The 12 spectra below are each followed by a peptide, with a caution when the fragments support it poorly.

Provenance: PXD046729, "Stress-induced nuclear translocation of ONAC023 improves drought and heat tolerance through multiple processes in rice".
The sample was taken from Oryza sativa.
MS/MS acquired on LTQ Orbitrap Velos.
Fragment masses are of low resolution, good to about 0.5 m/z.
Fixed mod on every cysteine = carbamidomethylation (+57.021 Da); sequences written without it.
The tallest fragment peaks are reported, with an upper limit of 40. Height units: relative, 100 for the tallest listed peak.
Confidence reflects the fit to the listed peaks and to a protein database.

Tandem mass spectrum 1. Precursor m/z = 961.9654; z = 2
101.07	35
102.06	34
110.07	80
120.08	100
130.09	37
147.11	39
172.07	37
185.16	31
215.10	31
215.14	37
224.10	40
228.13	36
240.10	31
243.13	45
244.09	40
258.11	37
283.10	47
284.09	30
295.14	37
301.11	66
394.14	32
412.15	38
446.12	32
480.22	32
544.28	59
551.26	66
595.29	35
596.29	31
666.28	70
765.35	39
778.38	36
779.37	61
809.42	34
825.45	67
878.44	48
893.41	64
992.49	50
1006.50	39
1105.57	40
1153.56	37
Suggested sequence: unidentified

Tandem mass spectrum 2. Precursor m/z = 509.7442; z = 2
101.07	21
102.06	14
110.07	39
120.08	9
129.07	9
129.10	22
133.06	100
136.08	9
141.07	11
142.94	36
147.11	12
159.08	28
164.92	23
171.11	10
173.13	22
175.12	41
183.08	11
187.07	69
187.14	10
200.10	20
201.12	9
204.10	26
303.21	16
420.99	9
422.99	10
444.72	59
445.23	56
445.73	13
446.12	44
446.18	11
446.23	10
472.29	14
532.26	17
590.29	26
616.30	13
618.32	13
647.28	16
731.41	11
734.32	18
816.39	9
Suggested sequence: unidentified

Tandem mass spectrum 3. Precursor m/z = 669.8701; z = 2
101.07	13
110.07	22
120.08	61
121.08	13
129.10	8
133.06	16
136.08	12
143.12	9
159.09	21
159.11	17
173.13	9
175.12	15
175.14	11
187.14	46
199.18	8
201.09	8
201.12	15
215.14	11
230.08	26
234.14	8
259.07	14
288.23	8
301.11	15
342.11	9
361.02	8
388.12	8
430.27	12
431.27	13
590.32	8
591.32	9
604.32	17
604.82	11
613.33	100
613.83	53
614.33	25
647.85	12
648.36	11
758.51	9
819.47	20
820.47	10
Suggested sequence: no peptide assigned

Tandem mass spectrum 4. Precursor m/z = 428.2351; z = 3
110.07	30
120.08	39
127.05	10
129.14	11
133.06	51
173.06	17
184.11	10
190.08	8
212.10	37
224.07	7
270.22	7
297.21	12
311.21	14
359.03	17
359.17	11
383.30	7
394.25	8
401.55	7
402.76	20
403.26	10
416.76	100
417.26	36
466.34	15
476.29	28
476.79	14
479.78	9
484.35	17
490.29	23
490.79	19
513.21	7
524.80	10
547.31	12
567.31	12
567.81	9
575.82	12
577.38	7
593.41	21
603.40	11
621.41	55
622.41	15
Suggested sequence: [+42.0106]-FKATVIHS[+79.9663]KK via the M+2 peak (0.90)
Peaks accounted for:
110.07  Imm-H
120.08  Imm-F
129.14  y1-18
190.08  b1
490.29  b4
567.81  b9^2

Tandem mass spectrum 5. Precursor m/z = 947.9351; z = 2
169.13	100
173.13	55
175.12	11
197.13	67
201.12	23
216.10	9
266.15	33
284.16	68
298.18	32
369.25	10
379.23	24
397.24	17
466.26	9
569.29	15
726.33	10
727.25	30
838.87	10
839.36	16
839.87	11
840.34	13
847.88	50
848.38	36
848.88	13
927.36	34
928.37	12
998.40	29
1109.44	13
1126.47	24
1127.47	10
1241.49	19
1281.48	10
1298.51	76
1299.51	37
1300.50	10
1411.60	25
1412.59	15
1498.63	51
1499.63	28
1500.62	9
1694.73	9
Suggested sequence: unassigned

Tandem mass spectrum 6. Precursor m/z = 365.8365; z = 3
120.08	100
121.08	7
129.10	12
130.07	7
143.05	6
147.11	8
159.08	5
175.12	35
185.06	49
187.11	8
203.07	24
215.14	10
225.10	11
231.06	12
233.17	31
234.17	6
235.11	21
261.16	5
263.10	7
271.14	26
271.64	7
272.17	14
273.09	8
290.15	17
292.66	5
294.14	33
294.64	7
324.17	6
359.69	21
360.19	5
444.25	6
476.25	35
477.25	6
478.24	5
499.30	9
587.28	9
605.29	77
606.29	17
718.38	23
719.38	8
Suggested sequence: unknown

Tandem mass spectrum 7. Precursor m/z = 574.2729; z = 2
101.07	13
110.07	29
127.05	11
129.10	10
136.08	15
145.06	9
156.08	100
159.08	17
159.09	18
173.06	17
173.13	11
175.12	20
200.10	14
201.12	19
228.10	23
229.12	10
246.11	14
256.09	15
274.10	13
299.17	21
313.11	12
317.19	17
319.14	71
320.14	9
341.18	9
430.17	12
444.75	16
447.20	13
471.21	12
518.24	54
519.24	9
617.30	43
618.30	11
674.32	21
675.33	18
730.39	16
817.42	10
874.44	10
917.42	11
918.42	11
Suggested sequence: unidentified

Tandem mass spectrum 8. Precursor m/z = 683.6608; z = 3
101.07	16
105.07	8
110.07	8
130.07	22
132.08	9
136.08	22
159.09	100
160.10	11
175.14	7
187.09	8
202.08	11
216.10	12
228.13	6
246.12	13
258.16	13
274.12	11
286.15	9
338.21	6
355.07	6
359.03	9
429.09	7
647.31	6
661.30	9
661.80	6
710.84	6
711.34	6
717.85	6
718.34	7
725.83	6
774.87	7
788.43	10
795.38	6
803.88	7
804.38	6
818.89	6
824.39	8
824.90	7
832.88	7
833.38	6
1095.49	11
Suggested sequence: not identified

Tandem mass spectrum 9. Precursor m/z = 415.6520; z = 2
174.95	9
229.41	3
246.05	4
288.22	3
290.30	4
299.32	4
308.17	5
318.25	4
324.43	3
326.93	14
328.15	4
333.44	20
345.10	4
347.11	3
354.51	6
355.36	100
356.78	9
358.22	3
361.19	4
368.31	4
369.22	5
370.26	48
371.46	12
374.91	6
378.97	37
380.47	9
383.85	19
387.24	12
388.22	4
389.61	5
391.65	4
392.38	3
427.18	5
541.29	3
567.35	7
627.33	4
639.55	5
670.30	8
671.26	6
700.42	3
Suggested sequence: S[+79.9663]DSGASAR (0.60) / SDS[+79.9663]GASAR (0.20) / SDSGAS[+79.9663]AR (0.15)
The doubt is over which residue is modified.
Peaks accounted for, assuming the first:
174.95  y1
333.44  y3
370.26  b3
371.46  b3 iso1
387.24  y4-17
388.22  y4-17 iso1
427.18  b4
567.35  b6-18

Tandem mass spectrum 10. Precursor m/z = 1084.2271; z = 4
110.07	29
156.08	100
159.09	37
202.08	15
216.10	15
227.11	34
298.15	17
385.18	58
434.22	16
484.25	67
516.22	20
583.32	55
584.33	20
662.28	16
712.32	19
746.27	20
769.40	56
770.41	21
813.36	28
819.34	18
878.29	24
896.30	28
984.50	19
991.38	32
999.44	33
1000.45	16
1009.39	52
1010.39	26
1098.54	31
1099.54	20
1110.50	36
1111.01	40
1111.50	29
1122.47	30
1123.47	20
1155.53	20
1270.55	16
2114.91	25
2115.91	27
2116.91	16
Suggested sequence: none found

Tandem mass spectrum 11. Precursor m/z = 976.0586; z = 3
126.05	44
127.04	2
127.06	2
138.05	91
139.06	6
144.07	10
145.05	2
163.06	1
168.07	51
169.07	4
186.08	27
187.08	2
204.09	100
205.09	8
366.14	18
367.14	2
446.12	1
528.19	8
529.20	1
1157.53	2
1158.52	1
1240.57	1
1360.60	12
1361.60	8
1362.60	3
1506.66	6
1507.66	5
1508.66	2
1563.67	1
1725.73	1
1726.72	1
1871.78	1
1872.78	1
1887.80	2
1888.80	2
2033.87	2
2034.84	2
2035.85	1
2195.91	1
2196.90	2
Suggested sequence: no peptide assigned

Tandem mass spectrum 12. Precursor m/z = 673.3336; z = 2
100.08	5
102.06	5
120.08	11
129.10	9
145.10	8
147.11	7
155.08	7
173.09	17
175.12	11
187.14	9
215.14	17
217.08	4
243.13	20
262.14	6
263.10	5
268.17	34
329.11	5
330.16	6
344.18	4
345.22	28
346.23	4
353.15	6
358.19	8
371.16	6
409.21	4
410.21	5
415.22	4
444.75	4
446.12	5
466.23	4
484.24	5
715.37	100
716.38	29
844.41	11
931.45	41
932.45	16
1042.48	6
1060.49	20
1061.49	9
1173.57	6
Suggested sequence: unidentified